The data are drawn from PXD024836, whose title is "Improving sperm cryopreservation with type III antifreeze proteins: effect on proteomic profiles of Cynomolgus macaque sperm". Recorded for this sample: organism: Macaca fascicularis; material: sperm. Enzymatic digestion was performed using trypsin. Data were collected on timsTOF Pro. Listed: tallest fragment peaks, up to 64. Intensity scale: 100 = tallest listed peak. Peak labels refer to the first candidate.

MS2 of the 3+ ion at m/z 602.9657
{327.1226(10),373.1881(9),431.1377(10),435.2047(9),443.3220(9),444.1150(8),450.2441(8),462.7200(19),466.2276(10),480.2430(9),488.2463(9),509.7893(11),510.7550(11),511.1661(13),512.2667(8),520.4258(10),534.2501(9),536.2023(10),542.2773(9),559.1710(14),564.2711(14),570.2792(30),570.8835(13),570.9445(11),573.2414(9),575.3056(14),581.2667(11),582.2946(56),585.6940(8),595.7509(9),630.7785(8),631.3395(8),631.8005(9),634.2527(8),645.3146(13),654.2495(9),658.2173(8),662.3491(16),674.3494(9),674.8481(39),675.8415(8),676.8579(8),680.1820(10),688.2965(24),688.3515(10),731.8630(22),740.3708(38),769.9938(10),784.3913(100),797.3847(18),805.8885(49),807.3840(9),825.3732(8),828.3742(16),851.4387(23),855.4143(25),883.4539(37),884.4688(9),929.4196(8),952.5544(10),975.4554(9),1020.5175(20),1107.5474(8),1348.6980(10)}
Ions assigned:
ion	m/z
b8++	462.7200
y8++	510.7550
b9++	512.2667
y4	582.2946
y10++	631.3395
y11++	674.8481
y12-NH3++	731.8630
y12++	740.3708
y6	784.3913
y13-NH3++	797.3847
y13++	805.8885
y7	883.4539
y8	1020.5175
b10-NH3	1107.5474
y11	1348.6980
Rank 1: VPMMSLQHVTTPYFR
Confidence: 0.99
Not ruled out: none
Elemental formula: C82H127N21O21S2 | Calculated monoisotopic mass: 1805.8957 Da | Precursor mass error: -11.3 ppm | Share of listed intensity explained: 45% | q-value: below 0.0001 | Precursor neutral mass: 1805.875 Da | Order not fixed by the main ion series: V1-P2, L6-Q7, P12-R15